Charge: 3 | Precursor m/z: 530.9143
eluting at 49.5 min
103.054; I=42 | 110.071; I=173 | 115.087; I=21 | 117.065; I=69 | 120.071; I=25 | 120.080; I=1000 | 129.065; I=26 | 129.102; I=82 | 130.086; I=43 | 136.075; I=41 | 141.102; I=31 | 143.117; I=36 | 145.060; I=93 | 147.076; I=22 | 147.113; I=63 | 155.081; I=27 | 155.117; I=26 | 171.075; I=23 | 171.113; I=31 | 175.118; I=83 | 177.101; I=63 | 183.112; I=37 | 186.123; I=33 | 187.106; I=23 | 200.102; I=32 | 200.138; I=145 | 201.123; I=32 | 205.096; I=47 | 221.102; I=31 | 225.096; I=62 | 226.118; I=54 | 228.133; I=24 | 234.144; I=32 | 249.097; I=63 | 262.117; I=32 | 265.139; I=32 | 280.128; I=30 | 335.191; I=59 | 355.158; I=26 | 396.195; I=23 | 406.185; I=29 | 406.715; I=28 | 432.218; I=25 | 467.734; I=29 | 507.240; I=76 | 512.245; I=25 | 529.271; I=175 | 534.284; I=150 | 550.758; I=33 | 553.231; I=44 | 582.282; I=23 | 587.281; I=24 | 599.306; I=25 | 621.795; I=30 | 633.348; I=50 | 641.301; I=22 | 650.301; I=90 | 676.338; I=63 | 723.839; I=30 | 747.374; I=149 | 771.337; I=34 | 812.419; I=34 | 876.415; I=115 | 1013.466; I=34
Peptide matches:
1. SGFGAASHEAFPQER - almost certain
Modifications: none; Monoisotopic mass: 1589.7223 Da; Bond coverage: 11 of 14; Observed mass: 1589.721 Da; Stretches of unproven order: S1-G2, Q13-E14
Fragment assignments:
ion	m/z
imm(H)	110.071
a2+	117.065
imm(F)	120.080
int. GA	129.065
b2+	145.060
y1+	175.118
int. GF-CO	177.101
int. GAA	200.102
int. GF	205.096
int. SH	225.096
int. PQ	226.118
int. GFG	262.117
y4++	265.139
int. PQE	355.158
y3+	432.218
y8++	507.240
y4-NH3+	512.245
y4+	529.271
y9++	550.758
y11++	621.795
y12-H2O++	641.301
y12++	650.301
y5+	676.338
y13++	723.839
y6+	747.374
y7+	876.415
y8+	1013.466

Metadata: Proteolysis was carried out with trypsin. The instrument in this experiment was Q Exactive; ions were fragmented by HCD.